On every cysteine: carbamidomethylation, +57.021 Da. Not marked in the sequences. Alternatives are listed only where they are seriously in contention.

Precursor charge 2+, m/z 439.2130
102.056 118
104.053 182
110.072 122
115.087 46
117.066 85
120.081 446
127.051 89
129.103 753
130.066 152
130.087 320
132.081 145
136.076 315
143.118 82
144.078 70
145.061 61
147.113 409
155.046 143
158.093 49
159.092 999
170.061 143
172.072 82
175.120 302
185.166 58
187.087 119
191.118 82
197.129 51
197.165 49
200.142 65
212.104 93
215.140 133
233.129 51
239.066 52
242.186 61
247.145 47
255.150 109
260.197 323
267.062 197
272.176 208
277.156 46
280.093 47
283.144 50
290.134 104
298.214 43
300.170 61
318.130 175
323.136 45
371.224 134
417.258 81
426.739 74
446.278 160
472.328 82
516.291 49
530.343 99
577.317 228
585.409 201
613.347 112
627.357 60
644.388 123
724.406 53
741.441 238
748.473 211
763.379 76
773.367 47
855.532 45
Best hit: NGEMWLK, very strong, 99%
Theoretical neutral mass: 876.4164 Da | Share of listed intensity explained: 42% | Cleavages seen: 6 of 6 | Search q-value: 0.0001 | Species: Neurospora crassa | Observed mass: 876.411 Da | Stretches of unproven order: none
Fragment annotation:
102.056 → imm(E)
104.053 → imm(M)
129.103 → y1-H2O
130.087 → y1-NH3
144.078 → a2
147.113 → y1
155.046 → b2-NH3
159.092 → imm(W)
172.072 → b2
242.186 → y2-H2O
260.197 → y2
446.278 → y3
577.317 → y4
763.379 → y6

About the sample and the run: The sample derives from Neurospora crassa. Experimental condition: strain: FGSC 2489; genotype: wild type; medium: Vogel's salts, pre-grown on 2% sucrose; treatment: D-xylose; dose: 2 mM; time: 2 minute. Digestion protease: trypsin. Source instrument: Q Exactive.